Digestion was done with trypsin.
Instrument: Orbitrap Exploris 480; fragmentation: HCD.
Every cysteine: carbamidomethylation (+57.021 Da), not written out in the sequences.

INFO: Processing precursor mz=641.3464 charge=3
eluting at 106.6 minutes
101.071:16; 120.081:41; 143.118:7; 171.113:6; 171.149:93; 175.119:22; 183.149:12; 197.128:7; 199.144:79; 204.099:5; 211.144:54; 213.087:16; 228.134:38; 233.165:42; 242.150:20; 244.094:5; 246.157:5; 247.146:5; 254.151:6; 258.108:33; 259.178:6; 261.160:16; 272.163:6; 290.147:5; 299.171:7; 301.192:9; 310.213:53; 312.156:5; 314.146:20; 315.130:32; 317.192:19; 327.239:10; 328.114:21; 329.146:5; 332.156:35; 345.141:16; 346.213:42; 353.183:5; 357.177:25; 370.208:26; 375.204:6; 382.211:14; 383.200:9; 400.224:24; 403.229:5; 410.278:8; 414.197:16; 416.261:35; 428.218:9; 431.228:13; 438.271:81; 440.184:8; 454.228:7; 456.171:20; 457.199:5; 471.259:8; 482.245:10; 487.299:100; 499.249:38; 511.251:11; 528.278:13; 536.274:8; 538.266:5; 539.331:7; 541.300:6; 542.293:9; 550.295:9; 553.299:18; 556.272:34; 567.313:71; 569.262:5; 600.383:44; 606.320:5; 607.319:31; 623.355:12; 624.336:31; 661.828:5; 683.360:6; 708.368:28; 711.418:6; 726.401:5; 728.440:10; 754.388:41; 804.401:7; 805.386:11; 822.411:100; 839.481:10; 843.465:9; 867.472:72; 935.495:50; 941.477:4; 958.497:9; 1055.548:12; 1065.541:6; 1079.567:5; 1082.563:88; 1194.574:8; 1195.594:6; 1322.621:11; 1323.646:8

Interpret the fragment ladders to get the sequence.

Precursor (3+) at m/z 641.3464: neutral mass 1921.017 Da.

y series | from C-terminus | start H2O + H+ (19.018):
y1 175.119: +156.101 = R
y2 246.157: +71.038 = A
y3 317.192: +71.035 = A
y4 416.261: +99.069 = V
y5 487.299: +71.038 = A
y6 600.383: +113.084 = L/I
y7 728.440: +128.057 = Q
y8 843.465: +115.025 = D
y9 958.497: +115.032 = D
y10 1055.548: +97.051 = P
Difference between MH+ and the last y ion: 866.48 = a gap of unknown composition

b series, read from the N-terminus, beginning at a proton (1.007):
b2 171.113: +170.106 = possibly A + V, or G + L/I
b? 754.388: +583.275 = a gap of unknown composition
b? 867.472: +113.084 = L/I
b? 1194.574: +327.102 = a gap of unknown composition

Reading, N- to C-terminus: (170.106 Da)(583.275 Da)LPDDQLAVAAR (unresolved stretches are given as masses). Each L may be isoleucine.

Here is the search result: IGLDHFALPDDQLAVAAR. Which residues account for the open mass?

170.106 = IG (calculated 170.106)
583.275 = LDHFA (calculated 583.275)
The whole peptide comes to 1921.006 Da, against 1921.017 measured.

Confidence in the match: very likely
Annotated peaks: imm. Q at 101.071 | imm. F at 120.081 | a2 at 143.118 | b2 at 171.113 | y1 at 175.119 | internal-AVA at 242.150 | y2 at 246.157 | y3 at 317.192 | internal-PDD at 328.114 | internal-DQL at 357.177 | y4 at 416.261 | internal-PDDQ at 456.171 | y5 at 487.299 | y10²⁺ at 528.278 | y6 at 600.383 | b12²⁺ at 661.828 | y7-NH3 at 711.418 | y7 at 728.440 | b7 at 754.388 | a8 at 839.481 | y8 at 843.465 | b8 at 867.472 | y9-NH3 at 941.477 | y9 at 958.497 | y10 at 1055.548 | b11 at 1194.574
Probable second peptide in the scan: VVFINTGFLDR/2 at m/z 640.85, with b2 at 199.144 | y2 at 290.147 | b3 at 346.213 | y3 at 403.229 | y4 at 550.295 | y5 at 607.319 | y6 at 708.368 | y7 at 822.411 | y8 at 935.495 | y9 at 1082.563